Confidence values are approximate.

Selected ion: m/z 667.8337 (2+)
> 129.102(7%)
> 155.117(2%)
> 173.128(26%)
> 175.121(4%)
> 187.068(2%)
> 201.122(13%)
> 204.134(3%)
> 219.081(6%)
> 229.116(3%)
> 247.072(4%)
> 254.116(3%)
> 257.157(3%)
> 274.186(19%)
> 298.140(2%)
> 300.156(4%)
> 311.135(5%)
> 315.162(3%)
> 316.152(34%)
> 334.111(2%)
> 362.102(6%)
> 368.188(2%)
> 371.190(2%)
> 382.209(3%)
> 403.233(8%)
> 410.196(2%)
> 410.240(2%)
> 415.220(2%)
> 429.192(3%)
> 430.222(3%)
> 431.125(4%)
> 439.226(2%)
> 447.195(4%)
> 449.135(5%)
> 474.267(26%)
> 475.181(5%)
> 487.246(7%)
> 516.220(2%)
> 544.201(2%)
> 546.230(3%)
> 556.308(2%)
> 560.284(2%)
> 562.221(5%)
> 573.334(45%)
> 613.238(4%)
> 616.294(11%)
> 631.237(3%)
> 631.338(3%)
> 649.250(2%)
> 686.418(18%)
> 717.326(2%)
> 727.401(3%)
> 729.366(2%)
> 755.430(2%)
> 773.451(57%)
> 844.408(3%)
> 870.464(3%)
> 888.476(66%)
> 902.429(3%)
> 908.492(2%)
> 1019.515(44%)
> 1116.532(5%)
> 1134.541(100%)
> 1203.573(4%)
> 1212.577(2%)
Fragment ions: y1 175.121 | y2 274.186 | y3 403.233 | y4 474.267 | y5 573.334 | y6 686.418 | y7 773.451 | y8 888.476 | y9 1019.515 | y10 1134.541 | b2 201.122 | b3 316.152 | b4 447.195 | b5 562.221 | b6 649.250 | y2-NH3 257.157 | y5-NH3 556.308 | y7-H2O 755.430 | y8-H2O 870.464 | y10-H2O 1116.532 | b3-H2O 298.140 | b5-H2O 544.201 | b6-H2O 631.237 | a2 173.128 | DM-CO internal 219.081 | LD internal 229.116 | DM internal 247.072 | VAE internal 300.156 | DMD internal 362.102 | DSIV internal 415.220 | DMDS internal 449.135
Possible peptides:
1. SLDMDSIVAEVR (99%)
PTMs: none
Chemical formula: C55H95N15O21S
Matched intensity: 83%
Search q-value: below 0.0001
Observed mass: 1333.653 Da
Order not fixed by the main ion series: S1-L2

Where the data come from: organism=Cyprinus carpio. Recorded for this sample: material: skin mucus; treatment: Ichthyophthirius multifiliis exposure by cohabitation; time: 9 days post-exposure; group: exposed 9 days. Digestion was done with trypsin. Spectra from TripleTOF 5600.